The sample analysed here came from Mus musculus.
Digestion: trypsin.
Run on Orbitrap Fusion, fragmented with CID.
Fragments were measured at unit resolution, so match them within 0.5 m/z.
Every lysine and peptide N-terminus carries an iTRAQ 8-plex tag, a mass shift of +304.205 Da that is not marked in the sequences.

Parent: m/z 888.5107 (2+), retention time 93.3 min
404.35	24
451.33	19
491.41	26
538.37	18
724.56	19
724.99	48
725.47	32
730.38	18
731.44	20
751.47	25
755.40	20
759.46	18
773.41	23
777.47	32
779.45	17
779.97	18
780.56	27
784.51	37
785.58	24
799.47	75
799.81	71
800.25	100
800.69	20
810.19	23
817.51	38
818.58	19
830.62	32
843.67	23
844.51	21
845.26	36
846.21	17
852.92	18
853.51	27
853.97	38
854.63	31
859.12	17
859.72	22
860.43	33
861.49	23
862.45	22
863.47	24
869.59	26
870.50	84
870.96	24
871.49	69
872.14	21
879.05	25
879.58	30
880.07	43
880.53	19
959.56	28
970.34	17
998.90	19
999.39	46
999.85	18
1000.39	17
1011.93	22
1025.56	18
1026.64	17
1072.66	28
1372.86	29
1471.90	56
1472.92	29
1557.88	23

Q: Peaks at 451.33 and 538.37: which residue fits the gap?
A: The distance between the peaks is 87.04, which fits the residue mass of serine (S), 87.03.

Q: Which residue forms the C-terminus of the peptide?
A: Lysine, written K.

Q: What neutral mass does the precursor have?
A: 1775.007 Da, which is the difference m/z − 1.00728 multiplied by 2.

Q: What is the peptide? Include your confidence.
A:
* VNWLAHNVSK - good

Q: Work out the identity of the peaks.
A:
- 451.33: y1
- 538.37: y2
- 751.47: y4
- 959.56: y6
- 1072.66: y7
- 1372.86: y9
- 404.35: b1
- 817.51: b4
- 1025.56: b6
- 799.47: b4-H2O
- 870.50: b5-H2O
- 879.58: parent-H2O++
- 818.58: b4 M+1

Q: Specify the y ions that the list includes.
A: y1, y2, y4, y6, y7 and y9.

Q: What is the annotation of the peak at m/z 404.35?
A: Assignment for m/z 404.35: b1, i.e. the first residue (V), charge 1+.